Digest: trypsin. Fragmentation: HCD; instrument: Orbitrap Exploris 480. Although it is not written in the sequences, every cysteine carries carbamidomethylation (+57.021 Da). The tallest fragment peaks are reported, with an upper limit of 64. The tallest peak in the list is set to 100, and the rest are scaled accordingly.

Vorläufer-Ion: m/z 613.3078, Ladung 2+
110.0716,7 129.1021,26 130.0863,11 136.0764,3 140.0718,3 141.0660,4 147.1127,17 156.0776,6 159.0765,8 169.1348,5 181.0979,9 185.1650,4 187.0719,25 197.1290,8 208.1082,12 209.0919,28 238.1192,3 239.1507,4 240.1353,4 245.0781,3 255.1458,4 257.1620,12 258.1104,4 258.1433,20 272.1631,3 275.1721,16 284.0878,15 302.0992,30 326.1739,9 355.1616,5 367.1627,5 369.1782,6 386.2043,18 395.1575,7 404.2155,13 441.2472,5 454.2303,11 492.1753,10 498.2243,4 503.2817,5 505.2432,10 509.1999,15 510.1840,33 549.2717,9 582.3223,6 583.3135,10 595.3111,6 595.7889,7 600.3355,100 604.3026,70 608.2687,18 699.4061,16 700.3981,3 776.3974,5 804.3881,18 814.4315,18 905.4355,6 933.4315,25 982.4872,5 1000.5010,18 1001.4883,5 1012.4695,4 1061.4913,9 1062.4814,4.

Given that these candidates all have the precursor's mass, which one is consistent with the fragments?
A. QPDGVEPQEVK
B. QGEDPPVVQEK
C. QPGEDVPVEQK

The answer is QPGEDVPVEQK, option C. Ion types: b and y; matched: 5 for A, 5 for B and 9 for C.

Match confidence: confident, 99%
What each peak is: 129.1021: y1-18, 130.0863: y1-17, 147.1127: y1, 159.0765: int. GE-28, 169.1348: int. VP-28, 187.0719: int. GE, 197.1290: int. VP, 208.1082: b2-18, 209.0919: b2-17, 245.0781: int. ED, 255.1458: a3, 257.1620: y2-18, 258.1104: int. EQ, 258.1433: y2-17, 275.1721: y2, 284.0878: int. GED-18, 302.0992: int. GED, 326.1739: int. PVE, 386.2043: y3-18, 395.1575: b4-17, 404.2155: y3, 454.2303: int. PVEQ, 503.2817: y4, 509.1999: b5-18, 510.1840: b5-17, 549.2717: y10(2+), 582.3223: y5-18, 583.3135: y5-17, 600.3355: y5, 604.3026: parent-18(2+), 608.2687: b6-18, 699.4061: y6, 804.3881: b8-18, 814.4315: y7, 933.4315: b9-18, 982.4872: y9-18, 1000.5010: y9, 1061.4913: b10-18, 1062.4814: b10-17